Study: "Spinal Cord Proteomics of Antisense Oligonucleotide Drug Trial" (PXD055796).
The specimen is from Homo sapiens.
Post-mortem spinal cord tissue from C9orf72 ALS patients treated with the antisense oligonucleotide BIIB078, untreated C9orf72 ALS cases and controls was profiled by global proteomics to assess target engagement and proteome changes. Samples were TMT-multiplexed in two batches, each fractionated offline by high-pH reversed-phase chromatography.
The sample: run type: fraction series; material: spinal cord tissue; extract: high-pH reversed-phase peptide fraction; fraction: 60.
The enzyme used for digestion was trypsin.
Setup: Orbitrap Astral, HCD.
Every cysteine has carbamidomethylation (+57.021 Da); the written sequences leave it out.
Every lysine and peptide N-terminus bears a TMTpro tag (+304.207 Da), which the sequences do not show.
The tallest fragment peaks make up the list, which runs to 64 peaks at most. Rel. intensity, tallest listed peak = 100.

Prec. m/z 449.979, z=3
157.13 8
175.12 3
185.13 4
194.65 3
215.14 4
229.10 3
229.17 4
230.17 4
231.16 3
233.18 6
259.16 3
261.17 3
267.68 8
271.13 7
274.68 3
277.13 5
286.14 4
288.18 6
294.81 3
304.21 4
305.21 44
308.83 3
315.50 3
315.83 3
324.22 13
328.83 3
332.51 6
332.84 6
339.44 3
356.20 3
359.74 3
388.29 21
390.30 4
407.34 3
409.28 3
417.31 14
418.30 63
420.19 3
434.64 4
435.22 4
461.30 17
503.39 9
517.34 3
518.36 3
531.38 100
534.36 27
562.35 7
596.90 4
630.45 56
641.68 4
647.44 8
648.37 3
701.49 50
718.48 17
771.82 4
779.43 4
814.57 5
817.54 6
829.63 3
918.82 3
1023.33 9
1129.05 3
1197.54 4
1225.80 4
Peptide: LLGIIT(-18.01)K
Reliability: 80%
Also possible: anything else [20%]
Precursor neutral mass: 1346.915 Da
Explained peaks:
* 267.68 = y2++
* 305.21 = intact tag
* 324.22 = y3++
* 390.30 = a1
* 409.28 = y5++
* 418.30 = b1
* 503.39 = a2
* 531.38 = b2
* 534.36 = y2
* 647.44 = y3
* 701.49 = b4
* 814.57 = b5
* 817.54 = y5